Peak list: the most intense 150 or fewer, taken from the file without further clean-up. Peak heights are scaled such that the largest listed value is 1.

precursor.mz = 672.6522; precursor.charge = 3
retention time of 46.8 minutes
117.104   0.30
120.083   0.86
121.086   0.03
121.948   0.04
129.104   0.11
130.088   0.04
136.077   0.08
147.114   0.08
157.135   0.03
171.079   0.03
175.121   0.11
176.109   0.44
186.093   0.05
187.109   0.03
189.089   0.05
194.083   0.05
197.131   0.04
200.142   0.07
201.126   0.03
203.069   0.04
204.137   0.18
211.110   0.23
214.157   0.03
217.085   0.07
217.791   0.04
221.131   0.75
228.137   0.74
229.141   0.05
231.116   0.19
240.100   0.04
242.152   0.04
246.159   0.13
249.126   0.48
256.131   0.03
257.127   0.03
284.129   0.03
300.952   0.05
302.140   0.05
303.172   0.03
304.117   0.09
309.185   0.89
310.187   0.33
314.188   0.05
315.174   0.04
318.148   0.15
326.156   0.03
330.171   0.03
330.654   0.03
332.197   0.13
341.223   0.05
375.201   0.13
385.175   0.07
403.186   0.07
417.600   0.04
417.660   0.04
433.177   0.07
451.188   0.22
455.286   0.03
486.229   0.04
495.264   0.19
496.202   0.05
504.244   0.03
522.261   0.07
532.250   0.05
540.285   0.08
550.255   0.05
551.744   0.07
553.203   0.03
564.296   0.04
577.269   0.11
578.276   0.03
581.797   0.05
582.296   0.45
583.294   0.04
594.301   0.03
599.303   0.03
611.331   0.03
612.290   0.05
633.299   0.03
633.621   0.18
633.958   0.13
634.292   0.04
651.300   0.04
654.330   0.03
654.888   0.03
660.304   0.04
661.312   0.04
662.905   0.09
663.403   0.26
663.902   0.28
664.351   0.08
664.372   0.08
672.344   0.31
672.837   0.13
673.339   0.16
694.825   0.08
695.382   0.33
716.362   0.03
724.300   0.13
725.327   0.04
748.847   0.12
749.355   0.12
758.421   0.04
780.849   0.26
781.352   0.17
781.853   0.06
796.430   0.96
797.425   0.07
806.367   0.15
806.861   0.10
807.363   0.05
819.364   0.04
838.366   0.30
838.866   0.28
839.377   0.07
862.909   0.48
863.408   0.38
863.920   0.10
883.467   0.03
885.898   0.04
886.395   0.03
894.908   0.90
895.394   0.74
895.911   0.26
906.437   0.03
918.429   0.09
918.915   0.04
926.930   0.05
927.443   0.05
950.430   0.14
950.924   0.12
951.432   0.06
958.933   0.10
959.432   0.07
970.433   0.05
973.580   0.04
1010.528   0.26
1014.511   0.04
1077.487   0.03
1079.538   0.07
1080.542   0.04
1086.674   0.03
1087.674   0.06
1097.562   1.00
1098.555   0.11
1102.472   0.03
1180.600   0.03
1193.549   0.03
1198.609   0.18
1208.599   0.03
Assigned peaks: 894.908 y15²⁺, 120.083 imm. F, 228.137 b2, 862.909 y15-CH4SO²⁺, 863.408 y15-CH4SO²⁺ isotope, 838.366 y14²⁺, 838.866 y14²⁺ isotope, 780.849 y13²⁺, 211.110 b2-NH3, 495.264 b5-H2O, 781.352 y13²⁺ isotope, 806.367 y14-CH4SO²⁺, 950.430 y16-NH3²⁺, 375.201 y3, 724.300 y6, 246.159 y2, 950.924 y16-NH3²⁺ isotope, 748.847 y13-CH4SO²⁺, 749.355 y13-CH4SO²⁺ isotope, 577.269 y5, 175.121 y1, 958.933 y16²⁺, 694.825 y11²⁺, 200.142 a2, 959.432 y16²⁺ isotope, 403.186 y7-H2O²⁺, 781.853 y13²⁺ 2nd isotope, 951.432 y16-NH3²⁺ 2nd isotope, 970.433 y8, 341.223 b3, 229.141 b2 isotope, 885.898 b15²⁺, 660.304 y6-CH4SO, 121.086 imm. F isotope, 886.395 b15²⁺ isotope, 578.276 y5 isotope, 906.437 y8-CH4SO
Rank 1: VQIDGDRFDFVM[Oxidation]SDEAR (99%)
Formula: C85H130N24O31S
Calculated monoisotopic mass: 2014.9055 Da
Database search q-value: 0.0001
Measured neutral mass: 2014.935 Da
Likely also present: FTSDVTLSYQGK, charge 2, m/z 673.34; its peaks: 147.114 y1, 204.137 y2, 249.126 b2, 332.197 y3, 451.188 b4, 550.255 b5, 582.296 y5, 695.382 y6, 796.430 y7, 1010.528 y9, 1097.562 y10, 1198.609 y11

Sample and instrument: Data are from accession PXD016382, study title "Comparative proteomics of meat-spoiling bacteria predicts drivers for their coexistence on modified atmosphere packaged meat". Sample details: material: bacterial cells; medium: meat simulation medium; time: exponential growth phase. Enzymatic digestion was performed using trypsin. The peptide ions were fragmented by HCD; the mass spectrometer was Q Exactive HF-X.